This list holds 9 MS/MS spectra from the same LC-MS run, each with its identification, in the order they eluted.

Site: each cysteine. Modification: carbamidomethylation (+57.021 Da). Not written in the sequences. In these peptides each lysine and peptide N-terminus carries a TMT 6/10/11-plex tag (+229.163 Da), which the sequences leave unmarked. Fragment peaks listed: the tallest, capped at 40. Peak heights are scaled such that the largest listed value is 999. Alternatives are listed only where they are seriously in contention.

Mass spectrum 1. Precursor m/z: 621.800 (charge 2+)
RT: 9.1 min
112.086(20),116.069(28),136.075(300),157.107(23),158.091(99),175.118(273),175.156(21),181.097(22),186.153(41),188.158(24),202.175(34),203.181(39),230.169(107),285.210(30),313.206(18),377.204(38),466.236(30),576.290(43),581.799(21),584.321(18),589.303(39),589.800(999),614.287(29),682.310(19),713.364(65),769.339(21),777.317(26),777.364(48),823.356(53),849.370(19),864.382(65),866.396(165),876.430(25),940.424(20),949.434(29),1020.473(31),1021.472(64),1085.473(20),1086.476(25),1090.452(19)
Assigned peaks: [(175.118, "y1 +R"), (466.236, "y3 +YQ"), (682.310, "y5 +SE"), (769.339, "y6 +S"), (866.396, "y7 +P"), (377.204, "b1 +M[+15.9949]"), (777.364, "b5"), (940.424, "b6 +Y"), (157.107, "y1-H2O"), (158.091, "y1-NH3"), (849.370, "y7-NH3"), (584.321, "b4-CH4SO"), (713.364, "b5-CH4SO"), (876.430, "b6-CH4SO"), (589.800, "prec-CH4SO^2"), (112.086, "imm R-NH3"), (136.075, "imm Y"), (230.169, "cleaved tag")]
Top candidate: M[+15.9949]PSSEYQR 99%
Bond coverage: 6 of 7

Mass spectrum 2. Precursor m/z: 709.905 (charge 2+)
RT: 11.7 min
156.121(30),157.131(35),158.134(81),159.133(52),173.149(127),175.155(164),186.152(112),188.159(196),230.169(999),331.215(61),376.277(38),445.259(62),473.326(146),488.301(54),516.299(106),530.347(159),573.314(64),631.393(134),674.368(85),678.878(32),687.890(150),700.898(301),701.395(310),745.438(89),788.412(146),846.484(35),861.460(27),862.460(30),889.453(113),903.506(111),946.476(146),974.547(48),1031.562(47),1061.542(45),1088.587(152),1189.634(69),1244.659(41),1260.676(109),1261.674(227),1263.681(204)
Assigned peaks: [(376.277, "y1 +K"), (473.326, "y2 +P"), (530.347, "y3 +G"), (631.393, "y4 +T"), (745.438, "y5 +N"), (846.484, "y6 +T"), (903.506, "y7 +G"), (974.547, "y8 +A"), (1031.562, "y9 +G"), (1088.587, "y10 +G"), (331.215, "b1 +T"), (445.259, "b3 +GG"), (516.299, "b4 +A"), (573.314, "b5 +G"), (674.368, "b6 +T"), (788.412, "b7 +N"), (889.453, "b8 +T"), (946.476, "b9 +G"), (488.301, "a4"), (861.460, "a8"), (700.898, "prec-H2O^2"), (701.395, "prec-NH3^2"), (230.169, "cleaved tag"), (862.460, "a8 13C")]
Top candidate: TGGAGTNTGPK 99%
Bond coverage: 10 of 10

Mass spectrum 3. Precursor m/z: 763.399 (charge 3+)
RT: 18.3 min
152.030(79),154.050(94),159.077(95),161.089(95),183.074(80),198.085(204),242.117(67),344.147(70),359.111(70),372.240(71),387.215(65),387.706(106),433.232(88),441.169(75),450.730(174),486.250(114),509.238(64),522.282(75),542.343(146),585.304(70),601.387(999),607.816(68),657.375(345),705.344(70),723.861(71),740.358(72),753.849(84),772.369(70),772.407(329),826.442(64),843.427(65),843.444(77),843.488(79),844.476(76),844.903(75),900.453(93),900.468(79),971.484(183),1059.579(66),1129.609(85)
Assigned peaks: [(601.387, "y3 +PQK"), (843.488, "y5 +NQ"), (1129.609, "y8 +ANT"), (372.240, "b2 +AA"), (542.343, "b4 +AV"), (657.375, "b5 +D"), (772.407, "b6 +D"), (843.444, "b7 +A"), (900.468, "b8 +G"), (971.484, "b9 +A"), (159.077, "int. AS")]
Top candidate: AAAVDDAGASTANTNQPQK 99%
Bond coverage: 10 of 18

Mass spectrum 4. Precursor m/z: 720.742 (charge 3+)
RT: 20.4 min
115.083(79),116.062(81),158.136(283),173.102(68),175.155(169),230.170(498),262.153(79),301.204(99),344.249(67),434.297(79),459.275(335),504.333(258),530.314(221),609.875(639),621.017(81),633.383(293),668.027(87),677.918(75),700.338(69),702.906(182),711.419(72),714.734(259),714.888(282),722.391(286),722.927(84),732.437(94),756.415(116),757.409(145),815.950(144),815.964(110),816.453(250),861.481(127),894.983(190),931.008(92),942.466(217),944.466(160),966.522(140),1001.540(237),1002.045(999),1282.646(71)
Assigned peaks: [(504.333, "y3 +AGK"), (633.383, "y4 +E"), (732.437, "y5 +V"), (861.481, "y6 +E"), (609.875, "y7^2 +K"), (702.906, "y9^2 +AD"), (815.950, "y11^2 +PE"), (894.983, "y13^2 +SA"), (301.204, "b1 +A"), (459.275, "b3 +AS"), (530.314, "b4 +A"), (756.415, "b6 +PE"), (942.466, "b8 +AD"), (714.888, "b10^2 +KE"), (344.249, "a2"), (714.734, "prec-H2O^3"), (230.170, "cleaved tag"), (816.453, "y11^2 13C")]
Top candidate: AASAPEADKEVEAGK 99%
Bond coverage: 10 of 14

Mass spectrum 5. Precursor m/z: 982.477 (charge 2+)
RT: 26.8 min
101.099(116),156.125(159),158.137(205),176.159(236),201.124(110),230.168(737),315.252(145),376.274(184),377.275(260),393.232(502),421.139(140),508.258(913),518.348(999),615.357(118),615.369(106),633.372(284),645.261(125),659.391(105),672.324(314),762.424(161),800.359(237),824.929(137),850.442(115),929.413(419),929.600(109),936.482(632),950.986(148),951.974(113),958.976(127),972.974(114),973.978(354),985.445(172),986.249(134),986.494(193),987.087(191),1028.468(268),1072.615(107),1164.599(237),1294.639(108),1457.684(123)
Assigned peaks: [(376.274, "y1 +K"), (518.348, "y3 +AA"), (633.372, "y4 +D"), (762.424, "y5 +E"), (936.482, "y7 +SS"), (1164.599, "y9 +EV"), (393.232, "b1 +Y"), (508.258, "b2 +D"), (800.359, "b4 +YE"), (929.413, "b5 +E"), (1028.468, "b6 +V"), (615.369, "y4-H2O"), (973.978, "prec-NH3^2"), (230.168, "cleaved tag")]
Top candidate: YDYEEVSSEDAAK 99%
Bond coverage: 9 of 12

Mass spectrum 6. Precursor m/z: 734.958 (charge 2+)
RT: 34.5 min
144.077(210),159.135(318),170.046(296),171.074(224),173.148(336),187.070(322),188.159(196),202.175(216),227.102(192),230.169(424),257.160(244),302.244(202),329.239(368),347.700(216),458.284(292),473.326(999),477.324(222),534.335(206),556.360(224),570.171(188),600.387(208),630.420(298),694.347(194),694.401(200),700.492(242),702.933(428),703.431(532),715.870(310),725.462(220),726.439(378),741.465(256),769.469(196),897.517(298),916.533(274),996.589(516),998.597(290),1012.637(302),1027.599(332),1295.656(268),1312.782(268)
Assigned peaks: [(473.326, "y2 +PK"), (1027.599, "y8"), (329.239, "b1 +V"), (769.469, "b5"), (897.517, "b7 +AG"), (996.589, "b8 +V"), (741.465, "a5"), (726.439, "prec-NH3^2"), (230.169, "cleaved tag")]
Top candidate: VLPTEAGVPK 99%
Bond coverage: 5 of 9

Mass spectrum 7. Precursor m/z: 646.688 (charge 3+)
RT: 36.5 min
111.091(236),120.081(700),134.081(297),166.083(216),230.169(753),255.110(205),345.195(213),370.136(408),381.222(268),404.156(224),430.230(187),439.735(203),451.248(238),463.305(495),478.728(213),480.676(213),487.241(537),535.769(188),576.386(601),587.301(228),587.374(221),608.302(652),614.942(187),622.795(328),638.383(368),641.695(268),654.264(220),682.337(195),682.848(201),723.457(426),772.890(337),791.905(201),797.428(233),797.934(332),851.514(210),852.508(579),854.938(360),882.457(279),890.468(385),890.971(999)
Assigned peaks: [(463.305, "y2 +SK"), (576.386, "y3 +I"), (723.457, "y4 +F"), (852.508, "y5 +E"), (451.248, "y9^3"), (797.428, "y11^2 +IE"), (345.195, "b1 +D"), (487.241, "b6^2"), (608.302, "b8^2 +IE"), (478.728, "b6-NH3^2"), (772.890, "b11-H2O^2"), (120.081, "imm F"), (230.169, "cleaved tag"), (797.934, "y11^2 13C")]
Top candidate: DIERDDIEFISK 99%
Bond coverage: 7 of 11

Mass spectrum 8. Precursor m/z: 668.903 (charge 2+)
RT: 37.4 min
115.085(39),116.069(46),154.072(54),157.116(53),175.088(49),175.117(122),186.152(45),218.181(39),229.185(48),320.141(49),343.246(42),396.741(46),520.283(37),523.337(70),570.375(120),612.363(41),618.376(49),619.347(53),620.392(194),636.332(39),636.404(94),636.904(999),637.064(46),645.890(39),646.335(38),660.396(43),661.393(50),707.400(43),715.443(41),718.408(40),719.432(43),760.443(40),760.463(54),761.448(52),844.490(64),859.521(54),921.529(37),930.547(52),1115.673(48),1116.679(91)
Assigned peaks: [(523.337, "y2 +FK"), (620.392, "y3 +P"), (570.375, "b4"), (859.521, "y6-CH4SO"), (636.904, "prec-CH4SO^2"), (660.396, "prec-NH3^2")]
Top candidate: LAVGM[+15.9949]PFK 90%
Bond coverage: 3 of 7

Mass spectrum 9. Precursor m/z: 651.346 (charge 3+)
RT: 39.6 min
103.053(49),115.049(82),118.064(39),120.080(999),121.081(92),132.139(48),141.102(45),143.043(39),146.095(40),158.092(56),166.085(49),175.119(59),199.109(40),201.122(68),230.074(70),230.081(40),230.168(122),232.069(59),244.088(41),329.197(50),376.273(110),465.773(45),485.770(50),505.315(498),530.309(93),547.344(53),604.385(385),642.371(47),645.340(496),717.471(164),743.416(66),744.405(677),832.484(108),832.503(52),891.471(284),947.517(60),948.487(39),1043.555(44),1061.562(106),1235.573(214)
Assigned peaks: [(376.273, "y1 +K"), (505.315, "y2 +E"), (604.385, "y3 +V"), (717.471, "y4 +L"), (832.503, "y5 +D"), (947.517, "y6 +D"), (1061.562, "y8 +GG"), (530.309, "b4"), (645.340, "b5 +D"), (744.405, "b6 +V"), (891.471, "b7 +F"), (948.487, "b8 +G"), (1235.573, "b11 +GDD"), (1043.555, "y8-H2O"), (115.049, "int. GG"), (230.074, "int. GGD"), (120.080, "imm F"), (230.168, "cleaved tag"), (121.081, "imm F 13C")]
Top candidate: TAGADVFGGDDLVEK 99%
Bond coverage: 11 of 14

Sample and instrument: EVs isolated from culture medium; proteins extracted with an exosome protein kit, reduced with DTT, alkylated with iodoacetamide, trypsin digested, C18 desalted, TMT labelled, HPLC fractionated, LC-MS/MS, MaxQuant. Sample details: organism: Haematococcus pluvialis; material: extracellular vesicles from culture medium; treatment: high light (350 µmol/m2/s) and sodium acetate (45 mM) stress; extract: exosome protein extraction kit, tryptic peptides; method: TMT labelling, HPLC fractionation, LC-MS/MS. The proteins were cleaved with trypsin.